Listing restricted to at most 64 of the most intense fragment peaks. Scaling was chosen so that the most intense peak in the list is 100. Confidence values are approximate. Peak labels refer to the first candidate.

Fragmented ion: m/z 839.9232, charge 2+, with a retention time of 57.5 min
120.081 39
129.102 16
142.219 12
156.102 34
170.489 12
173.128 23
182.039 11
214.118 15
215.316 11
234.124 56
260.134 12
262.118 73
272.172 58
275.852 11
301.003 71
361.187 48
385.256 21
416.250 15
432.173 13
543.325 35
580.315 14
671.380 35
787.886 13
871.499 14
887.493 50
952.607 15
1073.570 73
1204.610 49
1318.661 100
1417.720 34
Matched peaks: 120.081 imm F | 214.118 internal VN | 234.124 a2 | 262.118 b2 | 272.172 y2 | 361.187 b3 | 385.256 y3 | 543.325 y5 | 671.380 y6 | 871.499 y7 | 1073.570 y8 | 1204.610 y9 | 1318.661 y10 | 1417.720 y11
Best match: NFVNMW(+15.99)K(+72.02)QGTLPR 80% / NFVNM(+15.99)WK(+72.02)QGTLPR 5%

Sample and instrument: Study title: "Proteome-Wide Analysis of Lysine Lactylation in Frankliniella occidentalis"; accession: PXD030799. Sample organism: Frankliniella sp. BIOUG14947-G11. Sample conditions: material: whole insect; extract: anti-lactyllysine immunoaffinity enrichment. Proteins were digested with trypsin. Which instrument and fragmentation? Q Exactive HF and HCD.